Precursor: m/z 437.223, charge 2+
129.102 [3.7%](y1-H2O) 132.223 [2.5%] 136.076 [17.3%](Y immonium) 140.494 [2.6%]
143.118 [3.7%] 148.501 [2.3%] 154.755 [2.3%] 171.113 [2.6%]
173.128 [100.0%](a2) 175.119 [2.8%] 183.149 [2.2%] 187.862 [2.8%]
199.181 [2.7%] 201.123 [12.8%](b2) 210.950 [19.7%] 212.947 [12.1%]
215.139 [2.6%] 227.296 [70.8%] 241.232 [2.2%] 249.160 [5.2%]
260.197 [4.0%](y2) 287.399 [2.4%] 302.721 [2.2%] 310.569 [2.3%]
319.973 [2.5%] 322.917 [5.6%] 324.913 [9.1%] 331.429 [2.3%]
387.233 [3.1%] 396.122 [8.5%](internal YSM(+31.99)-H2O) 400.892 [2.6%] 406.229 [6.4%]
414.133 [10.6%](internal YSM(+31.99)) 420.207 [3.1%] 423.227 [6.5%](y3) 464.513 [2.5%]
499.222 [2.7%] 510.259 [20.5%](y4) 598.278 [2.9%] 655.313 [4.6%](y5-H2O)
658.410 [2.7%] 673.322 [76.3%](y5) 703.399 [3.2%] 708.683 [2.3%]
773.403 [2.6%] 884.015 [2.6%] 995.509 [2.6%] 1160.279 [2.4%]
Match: SLYSM(+31.99)IK (confidence 0.90)
Modified residues: dioxidation on M5; Intensity explained: 56%; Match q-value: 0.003; Order taken from the database: S1-L2, I6-K7

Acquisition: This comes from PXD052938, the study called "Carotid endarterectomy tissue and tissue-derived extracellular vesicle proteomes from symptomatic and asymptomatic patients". Source organism: Homo sapiens. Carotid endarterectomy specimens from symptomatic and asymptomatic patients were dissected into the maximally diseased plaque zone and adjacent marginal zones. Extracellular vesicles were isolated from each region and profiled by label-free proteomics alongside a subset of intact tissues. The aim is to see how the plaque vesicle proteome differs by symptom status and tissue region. The digestion used trypsin. Fragmentation was carried out by HCD, with Orbitrap Exploris 480 as the instrument.